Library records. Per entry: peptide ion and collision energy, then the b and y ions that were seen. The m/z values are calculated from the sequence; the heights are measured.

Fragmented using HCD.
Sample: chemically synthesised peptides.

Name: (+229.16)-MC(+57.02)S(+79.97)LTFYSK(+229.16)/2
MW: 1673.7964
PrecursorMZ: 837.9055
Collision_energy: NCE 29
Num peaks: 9
361.211 989 b1+
376.276 999 y1+
463.308 939 y2+
521.241 599 b2+
626.371 899 y3+
773.440 869 y4+
874.487 789 y5+
987.571 779 y6+
1212.503 130 b7+

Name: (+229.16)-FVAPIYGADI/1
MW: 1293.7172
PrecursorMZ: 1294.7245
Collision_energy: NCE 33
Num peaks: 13
247.129 10 y2+
377.239 460 b1+
476.307 699 b2+
538.251 80 y5+
547.344 999 b3+
644.397 130 b4+
748.388 130 y7+
757.481 300 b5+
819.425 40 y8+
920.544 170 b6+
977.566 100 b7+
1048.603 70 b8+
1163.630 120 b9+

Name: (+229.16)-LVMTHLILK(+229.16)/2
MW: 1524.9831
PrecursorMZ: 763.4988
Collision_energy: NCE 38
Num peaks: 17
343.254 729 b1+
376.276 999 y1+
406.239 60 b5++
442.323 300 b2+
462.781 30 b6++
489.360 280 y2+
573.363 190 b3+
592.375 20 y8++
602.444 250 y3+
674.411 190 b4+
715.528 160 y4+
811.470 200 b5+
852.587 120 y5+
924.554 160 b6+
953.635 90 y6+
1037.638 70 b7+
1084.675 80 y7+

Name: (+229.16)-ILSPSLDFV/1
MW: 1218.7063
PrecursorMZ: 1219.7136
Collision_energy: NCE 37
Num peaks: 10
265.155 40 y2+
343.254 999 b1+
456.338 739 b2+
543.370 549 b3+
640.423 10 b4+
677.350 30 y6+
727.455 110 b5+
840.539 20 b6+
955.566 160 b7+
1102.635 10 b8+

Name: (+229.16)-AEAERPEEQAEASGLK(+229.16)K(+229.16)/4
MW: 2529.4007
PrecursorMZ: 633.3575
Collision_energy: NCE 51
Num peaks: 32
301.207 430 b1+
367.270 30 y2++
376.276 649 y1+
393.719 90 b5++
423.812 20 y3++
430.250 999 b2+
442.245 10 b6++
452.323 60 y4++
495.839 60 y5++
501.287 639 b3+
506.767 100 b7++
531.358 80 y6++
571.288 110 b8++
595.879 40 y7++
630.330 539 b4+
635.317 100 b9++
670.836 60 b10++
733.534 50 y2+
735.357 140 b11++
770.876 30 b12++
786.431 50 b5+
814.392 40 b13++
842.902 50 b14++
872.996 10 y12++
903.639 40 y4+
990.671 30 y5+
1061.708 20 y6+
1141.569 40 b8+
1269.627 10 b9+
1340.664 20 b10+
1469.707 30 b11+
1797.882 10 b15+

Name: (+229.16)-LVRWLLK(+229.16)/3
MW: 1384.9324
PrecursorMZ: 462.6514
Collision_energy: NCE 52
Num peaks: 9
299.716 220 b3++
343.254 999 b1+
376.276 609 y1+
392.755 40 b4++
442.323 390 b2+
489.360 360 y2+
598.424 40 b3+
602.444 130 y3+
788.523 40 y4+

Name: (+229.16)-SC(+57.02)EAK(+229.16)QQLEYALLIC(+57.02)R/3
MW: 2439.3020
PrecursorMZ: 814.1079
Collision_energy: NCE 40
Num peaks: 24
175.119 999 y1+
317.202 210 b1+
335.150 140 y2+
448.234 140 y3+
477.233 140 b2+
517.789 230 b5++
561.318 120 y4+
581.818 250 b6++
606.275 290 b3+
645.847 400 b7++
674.402 160 y5+
677.313 170 b4+
702.389 210 b8++
745.439 240 y6+
766.911 589 b9++
848.442 519 b10++
883.961 619 b11++
908.502 350 y7+
940.503 150 b12++
1037.545 320 y8+
1133.602 200 b15++
1150.629 240 y9+
1278.688 190 y10+
1406.746 160 y11+

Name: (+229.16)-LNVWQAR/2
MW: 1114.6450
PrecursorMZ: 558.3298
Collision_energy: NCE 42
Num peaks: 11
175.119 889 y1+
246.156 160 y2+
343.254 320 b1+
374.215 90 y3+
457.297 999 b2+
556.366 919 b3+
560.294 150 y4+
659.362 70 y5+
742.445 200 b4+
773.405 190 y6+
870.503 100 b5+

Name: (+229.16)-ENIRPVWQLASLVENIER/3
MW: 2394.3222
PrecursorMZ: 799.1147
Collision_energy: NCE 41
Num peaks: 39
175.119 999 y1+
304.162 100 y2+
359.213 180 b1+
371.724 130 b4++
417.246 70 y3+
420.250 20 b5++
469.785 80 b6++
473.256 410 b2+
531.289 420 y4+
562.824 120 b7++
586.340 220 b3+
626.854 609 b8++
660.331 170 y5+
683.396 340 b9++
718.914 460 b10++
742.441 60 b4+
759.400 230 y6+
762.430 849 b11++
818.972 360 b12++
868.506 190 b13++
872.484 150 y7+
905.502 30 y15++
933.028 170 b14++
938.562 40 b6+
959.516 350 y8+
962.044 40 y16++
990.049 110 b15++
1019.066 70 y17++
1030.553 430 y9+
1111.113 80 b17++
1124.641 40 b7+
1143.637 270 y10+
1252.700 50 b8+
1271.695 130 y11+
1436.821 20 b10+
1457.775 100 y12+
1523.853 30 b11+
1556.843 20 y13+
1653.896 140 y14+

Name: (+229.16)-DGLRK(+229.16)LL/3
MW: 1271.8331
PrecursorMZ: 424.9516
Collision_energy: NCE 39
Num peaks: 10
132.102 111 y1+
245.186 67 y2+
336.206 222 b4++
345.197 555 b1+
379.776 22 y4++
402.219 644 b2+
464.829 999 y6++
515.303 377 b3+
602.444 200 y3+
671.404 133 b4+

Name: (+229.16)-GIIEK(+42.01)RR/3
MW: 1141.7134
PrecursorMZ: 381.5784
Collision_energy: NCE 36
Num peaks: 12
166.114 20 y2++
175.119 450 y1+
251.166 819 y3++
287.192 280 b1+
331.220 20 y2+
372.230 60 y5++
400.276 999 b2+
428.772 50 y6++
501.326 20 y3+
513.360 240 b3+
642.402 200 b4+
812.508 20 b5+